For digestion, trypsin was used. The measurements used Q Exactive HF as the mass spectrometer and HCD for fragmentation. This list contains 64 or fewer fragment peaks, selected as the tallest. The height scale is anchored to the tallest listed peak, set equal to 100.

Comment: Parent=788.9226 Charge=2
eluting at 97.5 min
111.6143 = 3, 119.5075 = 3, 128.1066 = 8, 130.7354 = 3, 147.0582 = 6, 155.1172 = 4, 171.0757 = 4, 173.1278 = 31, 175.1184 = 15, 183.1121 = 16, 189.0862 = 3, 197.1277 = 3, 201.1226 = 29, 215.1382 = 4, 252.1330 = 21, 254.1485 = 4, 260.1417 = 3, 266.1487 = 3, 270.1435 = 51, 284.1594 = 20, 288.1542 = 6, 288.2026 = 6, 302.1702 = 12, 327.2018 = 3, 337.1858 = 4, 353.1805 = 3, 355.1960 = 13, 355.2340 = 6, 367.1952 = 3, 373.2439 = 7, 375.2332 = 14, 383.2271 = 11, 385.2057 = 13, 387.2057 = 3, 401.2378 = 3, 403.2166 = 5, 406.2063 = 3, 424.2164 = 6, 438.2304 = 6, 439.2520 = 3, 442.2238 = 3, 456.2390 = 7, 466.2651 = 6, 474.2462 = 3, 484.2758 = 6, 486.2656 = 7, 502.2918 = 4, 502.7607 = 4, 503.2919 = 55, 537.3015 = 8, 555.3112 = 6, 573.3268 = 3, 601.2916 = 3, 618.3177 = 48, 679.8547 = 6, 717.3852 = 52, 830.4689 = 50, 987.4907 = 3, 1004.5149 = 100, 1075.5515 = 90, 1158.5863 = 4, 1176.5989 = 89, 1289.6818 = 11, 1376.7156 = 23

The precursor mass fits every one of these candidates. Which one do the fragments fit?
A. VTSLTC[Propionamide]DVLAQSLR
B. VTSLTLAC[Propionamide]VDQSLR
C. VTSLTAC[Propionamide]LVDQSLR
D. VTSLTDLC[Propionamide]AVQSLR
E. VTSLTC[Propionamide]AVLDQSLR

VTSLTAC[Propionamide]LVDQSLR, labeled C. Series b and y, matched ions: 12 for A, 14 for B, 17 for C, 12 for D and 14 for E.

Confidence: 99%
Peaks accounted for:
mz,ion
171.0757,TS-H2O internal
173.1278,a2
175.1184,y1
183.1121,b2-H2O
189.0862,TS internal
197.1277,LT-H2O internal
201.1226,b2
215.1382,LT internal
270.1435,b3-H2O
284.1594,TSL-H2O internal
288.1542,b3
288.2026,y2
302.1702,TSL internal
373.2439,a4
375.2332,y3
383.2271,b4-H2O
387.2057,C[Propionamide]LV internal
401.2378,b4
403.2166,TSLT internal
484.2758,b5-H2O
486.2656,y4-NH3
502.7607,y8++
503.2919,y4
555.3112,b6-H2O
573.3268,b6
601.2916,y5-NH3
618.3177,y5
679.8547,y12-H2O++
717.3852,y6
830.4689,y7
987.4907,y8-NH3
1004.5149,y8
1075.5515,y9
1158.5863,y10-H2O
1176.5989,y10
1289.6818,y11
1376.7156,y12